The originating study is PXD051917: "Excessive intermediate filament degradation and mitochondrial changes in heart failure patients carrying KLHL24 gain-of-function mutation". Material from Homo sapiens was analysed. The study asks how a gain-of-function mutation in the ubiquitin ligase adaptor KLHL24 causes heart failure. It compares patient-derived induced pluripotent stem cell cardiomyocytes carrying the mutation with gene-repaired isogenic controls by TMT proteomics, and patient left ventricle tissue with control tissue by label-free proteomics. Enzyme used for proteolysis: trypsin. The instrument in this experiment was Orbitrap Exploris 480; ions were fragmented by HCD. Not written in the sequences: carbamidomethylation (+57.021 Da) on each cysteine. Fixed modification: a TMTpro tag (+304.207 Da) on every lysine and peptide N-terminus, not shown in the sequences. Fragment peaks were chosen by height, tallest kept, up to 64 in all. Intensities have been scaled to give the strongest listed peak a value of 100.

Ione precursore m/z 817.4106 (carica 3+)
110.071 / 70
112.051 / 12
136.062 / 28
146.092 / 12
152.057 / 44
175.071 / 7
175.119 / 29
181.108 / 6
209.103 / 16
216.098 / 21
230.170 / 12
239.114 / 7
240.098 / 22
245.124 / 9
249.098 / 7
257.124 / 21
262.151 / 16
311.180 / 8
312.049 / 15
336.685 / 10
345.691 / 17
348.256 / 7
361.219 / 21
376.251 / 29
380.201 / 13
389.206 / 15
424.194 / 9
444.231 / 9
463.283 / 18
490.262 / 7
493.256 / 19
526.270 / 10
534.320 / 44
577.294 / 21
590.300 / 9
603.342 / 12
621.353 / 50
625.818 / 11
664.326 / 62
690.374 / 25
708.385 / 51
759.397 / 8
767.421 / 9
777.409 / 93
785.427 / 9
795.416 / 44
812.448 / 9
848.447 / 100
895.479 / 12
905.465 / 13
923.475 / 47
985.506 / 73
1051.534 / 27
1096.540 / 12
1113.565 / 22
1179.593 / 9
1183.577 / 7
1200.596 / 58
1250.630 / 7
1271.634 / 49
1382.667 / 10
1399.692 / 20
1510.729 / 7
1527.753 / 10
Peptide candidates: {"ASASSSQQQASQHALSSEVSR": 0.99}
PTMs: only the fixed ones | Chemical formula: C92[13C]7H165N31[15N]2O39 | Calculated mass: 2449.2118 Da | Precursor error: -0.7 ppm | Cleavages seen: 20 of 20 | Organism: Homo sapiens
Annotated peaks: 110.071 immonium H; 175.071 internal SS; 175.119 y1; 181.108 internal HA-CO; 209.103 internal HA; 216.098 internal SQ; 245.124 y2-NH3; 257.124 internal QQ; 262.151 y2; 348.256 a1; 361.219 y3; 376.251 b1; 380.201 y7-H2O++; 389.206 y7++; 424.194 internal ASQH; 463.283 b2; 490.262 y4; 493.256 y9++; 534.320 b3; 577.294 y5; 603.342 b4-H2O; 621.353 b4; 664.326 y6; 690.374 b5-H2O; 708.385 b5; 759.397 y7-H2O; 767.421 a6; 777.409 y7; 795.416 b6; 848.447 y8; 895.479 a7; 905.465 b7-H2O; 923.475 b7; 985.506 y9; 1051.534 b8; 1096.540 y10-NH3; 1113.565 y10; 1179.593 b9; 1183.577 y11-NH3; 1200.596 y11; 1250.630 b10; 1271.634 y12; 1382.667 y13-NH3; 1399.692 y13; 1510.729 y14-NH3; 1527.753 y14